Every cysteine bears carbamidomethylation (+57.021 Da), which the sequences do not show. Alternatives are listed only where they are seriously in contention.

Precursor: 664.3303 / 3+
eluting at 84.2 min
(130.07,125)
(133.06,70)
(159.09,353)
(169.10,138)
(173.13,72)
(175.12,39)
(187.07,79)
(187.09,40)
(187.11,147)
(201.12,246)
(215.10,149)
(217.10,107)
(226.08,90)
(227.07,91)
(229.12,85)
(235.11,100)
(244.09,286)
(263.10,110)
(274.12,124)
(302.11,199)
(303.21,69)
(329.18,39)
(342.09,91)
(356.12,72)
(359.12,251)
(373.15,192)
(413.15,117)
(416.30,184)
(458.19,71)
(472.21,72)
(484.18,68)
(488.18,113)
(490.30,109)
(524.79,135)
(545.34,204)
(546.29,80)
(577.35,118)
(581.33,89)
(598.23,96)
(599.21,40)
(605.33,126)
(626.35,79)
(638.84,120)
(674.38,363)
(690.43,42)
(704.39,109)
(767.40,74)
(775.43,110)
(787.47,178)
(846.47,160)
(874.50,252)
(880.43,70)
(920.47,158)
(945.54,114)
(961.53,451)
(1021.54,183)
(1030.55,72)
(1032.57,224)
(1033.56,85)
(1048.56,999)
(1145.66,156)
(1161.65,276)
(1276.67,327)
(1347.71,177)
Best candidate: VDQDWADISSSLEEIRK - firm
Modifications: none
Calculated monoisotopic mass: 1989.9643 Da
Error: +2.4 ppm
Backbone bonds with an ion: 13 of 16
From protein: Peptidase M16C associated domain-containing protein (KK1_033364, A0A151RRD0)
Position in protein: 830-846
Neutral mass: 1989.969 Da
Order taken from the database: V1-D2, Q3-D4, R16-K17
Explained peaks: immonium W (159.09); int. IS-CO (173.13); int. AD (187.07); a2 (187.11); int. IS (201.12); b2 (215.10); int. DI (229.12); int. DQ (244.09); int. DW-CO (274.12); int. DW (302.11); y2 (303.21); y5-NH3^2+ (329.18); int. DQD (359.12); int. DWA (373.15); y3 (416.30); b4 (458.19); int. DWAD (488.18); y9^2+ (524.79); y4 (545.34); y10^2+ (581.33); y11^2+ (638.84); y5 (674.38); y13^2+ (767.40); y6 (787.47); y7 (874.50); y15-NH3^2+ (880.43); y8 (961.53); y9-H2O (1030.55); y9 (1048.56); y10 (1161.65); y11 (1276.67); y12 (1347.71)

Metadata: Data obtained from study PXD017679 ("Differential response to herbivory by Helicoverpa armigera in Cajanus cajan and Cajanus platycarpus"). The analysed material came from Cajanus cajan. Leaf protein extraction, FASP digestion with trypsin, C18 stage-tip cleanup, LC-MS/MS on Q Exactive HF. The protease used was trypsin. The peptides were measured on Q Exactive HF.